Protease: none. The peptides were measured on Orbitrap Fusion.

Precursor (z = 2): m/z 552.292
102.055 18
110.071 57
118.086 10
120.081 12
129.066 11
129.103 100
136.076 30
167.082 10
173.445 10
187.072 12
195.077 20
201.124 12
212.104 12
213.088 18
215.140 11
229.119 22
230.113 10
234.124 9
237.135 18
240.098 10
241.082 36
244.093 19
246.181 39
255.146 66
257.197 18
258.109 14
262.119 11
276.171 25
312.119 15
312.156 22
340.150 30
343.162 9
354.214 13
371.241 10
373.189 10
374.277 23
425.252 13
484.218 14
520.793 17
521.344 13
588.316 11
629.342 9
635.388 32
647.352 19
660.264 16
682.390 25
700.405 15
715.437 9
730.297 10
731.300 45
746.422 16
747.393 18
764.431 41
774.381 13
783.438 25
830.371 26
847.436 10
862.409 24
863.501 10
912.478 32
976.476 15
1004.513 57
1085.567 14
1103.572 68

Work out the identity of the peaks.
y1 +V at 118.086; y2 +K at 246.181; y3 +K at 374.277; y4 +F at 521.344; y5 +N at 635.388; y6 +E at 764.431; y7 +V at 863.501; b2 +[-17.0265]-QE at 241.082; b3 +V at 340.150; y6-18 at 746.422; a2 at 213.088; a3 at 312.156; precursor at 1103.572; internal VEN at 343.162; immonium E at 102.055; immonium F at 120.081

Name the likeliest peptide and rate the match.
1. [-17.0265]-QEVENFKKV (prob. 0.99)